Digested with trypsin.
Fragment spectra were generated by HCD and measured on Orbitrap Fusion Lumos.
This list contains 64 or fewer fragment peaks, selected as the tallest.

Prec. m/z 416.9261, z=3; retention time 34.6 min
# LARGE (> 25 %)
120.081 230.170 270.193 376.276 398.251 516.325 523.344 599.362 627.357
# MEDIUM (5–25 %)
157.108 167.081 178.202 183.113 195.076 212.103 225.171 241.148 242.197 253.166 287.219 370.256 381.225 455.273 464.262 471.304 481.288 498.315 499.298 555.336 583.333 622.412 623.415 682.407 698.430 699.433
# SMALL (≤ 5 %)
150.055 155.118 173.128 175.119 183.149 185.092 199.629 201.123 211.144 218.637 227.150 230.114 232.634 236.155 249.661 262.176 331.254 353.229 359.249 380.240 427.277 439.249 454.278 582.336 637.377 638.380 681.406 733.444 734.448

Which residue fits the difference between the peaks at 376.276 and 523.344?
The gap amounts to 147.068; the matching residue is phenylalanine (F) at residue mass 147.068.

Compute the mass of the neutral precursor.
The expression (m/z − 1.00728) × 3 evaluates to 1247.756 Da.

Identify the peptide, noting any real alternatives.
1. RLQTQVFK(+229.16) [99%]

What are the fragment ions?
{"y1+": 376.276, "y2+": 523.344, "y2++": 262.176, "y3+": 622.412, "b2+": 270.193, "b3+": 398.251, "b3++": 199.629, "b4+": 499.298, "b5+": 627.357, "y1-NH3+": 359.249, "y4-NH3+": 733.444, "b2-NH3+": 253.166, "b3-H2O+": 380.240, "b3-NH3+": 381.225, "b4-H2O+": 481.288, "b4-H2O++": 241.148, "a2+": 242.197, "a3+": 370.256, "a4+": 471.304, "a5+": 599.362, "int(QT-H2O)": 212.103, "int(QT)": 230.114, "F immonium": 120.081, "cleaved tag": 230.170}